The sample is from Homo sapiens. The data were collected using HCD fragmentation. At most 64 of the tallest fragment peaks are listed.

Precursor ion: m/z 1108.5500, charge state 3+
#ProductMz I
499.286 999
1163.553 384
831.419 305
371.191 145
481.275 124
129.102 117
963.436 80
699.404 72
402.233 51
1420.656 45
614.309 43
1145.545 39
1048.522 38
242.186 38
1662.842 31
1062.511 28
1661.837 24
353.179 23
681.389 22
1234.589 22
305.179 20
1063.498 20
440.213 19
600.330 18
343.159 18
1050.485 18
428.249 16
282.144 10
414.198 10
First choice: GKPM[+15.9949]INLYTDKDTGKPKGEATVSFDDPPSAK
Probability correct: 90%
Chemical formula: C145H231N37O50S
Mass error: -3.3 ppm
Share of listed intensity explained: 82%
Bonds covered: 10 of 30
From protein: TATA-binding protein-associated factor 2N (TAF15, Q92804)
Protein positions: 267-297
Neutral mass: 3322.628 Da
Order not fixed by the main ion series: G1-T9, D10-K17, G18-E19, S23-D25, S29-K31
Peak labels: y3 (305.179) | y4 (402.233) | y5 (499.286) | y6 (614.309) | y9 (963.436) | y10 (1062.511) | y11 (1163.553) | y12 (1234.589) | y14 (1420.656) | y22^2+ (1145.545) | y1-18 (129.102) | y5-18 (481.275) | b15-17^2+ (831.419) | internal-PPS (282.144) | internal-PPSA (353.179)